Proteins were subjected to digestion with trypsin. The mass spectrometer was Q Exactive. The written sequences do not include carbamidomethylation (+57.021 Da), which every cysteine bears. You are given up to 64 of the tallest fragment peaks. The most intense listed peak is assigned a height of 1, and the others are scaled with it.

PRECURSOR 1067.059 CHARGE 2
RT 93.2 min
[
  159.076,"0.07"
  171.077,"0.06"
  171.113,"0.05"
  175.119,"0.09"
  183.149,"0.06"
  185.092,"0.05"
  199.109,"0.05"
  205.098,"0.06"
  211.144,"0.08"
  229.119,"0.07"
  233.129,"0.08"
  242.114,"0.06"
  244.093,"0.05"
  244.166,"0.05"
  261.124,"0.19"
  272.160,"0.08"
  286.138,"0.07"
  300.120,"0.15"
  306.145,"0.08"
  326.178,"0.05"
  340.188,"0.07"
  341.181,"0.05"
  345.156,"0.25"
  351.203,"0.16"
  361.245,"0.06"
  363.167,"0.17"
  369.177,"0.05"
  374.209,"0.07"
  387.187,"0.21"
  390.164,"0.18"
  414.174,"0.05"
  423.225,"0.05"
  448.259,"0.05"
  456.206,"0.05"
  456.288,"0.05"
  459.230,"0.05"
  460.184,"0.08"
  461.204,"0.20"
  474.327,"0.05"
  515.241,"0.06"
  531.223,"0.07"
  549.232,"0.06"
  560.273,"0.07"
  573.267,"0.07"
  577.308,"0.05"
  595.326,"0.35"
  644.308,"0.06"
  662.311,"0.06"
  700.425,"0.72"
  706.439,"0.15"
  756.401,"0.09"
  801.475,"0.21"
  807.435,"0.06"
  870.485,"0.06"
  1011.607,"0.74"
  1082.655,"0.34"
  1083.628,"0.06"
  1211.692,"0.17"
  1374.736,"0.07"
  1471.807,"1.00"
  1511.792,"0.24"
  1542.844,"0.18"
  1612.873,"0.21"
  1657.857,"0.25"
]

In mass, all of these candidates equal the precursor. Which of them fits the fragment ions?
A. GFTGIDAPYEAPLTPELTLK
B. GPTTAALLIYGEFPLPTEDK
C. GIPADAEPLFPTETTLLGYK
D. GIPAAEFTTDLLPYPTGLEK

A, GFTGIDAPYEAPLTPELTLK. Looking at matched b and y ions, we get 14 for A, 0 for B, 1 for C and 2 for D.

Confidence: almost certain
Annotation:
159.076	internal TG
171.113	internal GI
183.149	internal PL-CO
199.109	internal TP
205.098	b2
211.144	internal PL
229.119	internal ID
233.129	internal PY-CO
261.124	internal PY
272.160	internal TGI
286.138	internal GID
306.145	b3
340.188	internal PEL
345.156	b4-H2O
361.245	y3
363.167	b4
387.187	internal TGID
390.164	internal PYE
461.204	internal APYE
474.327	y4
573.267	b6-H2O
644.308	b7-H2O
662.311	b7
700.425	y6
801.475	y7
1011.607	y9
1082.655	y10
1211.692	y11
1471.807	y13
1542.844	y14
1657.857	y15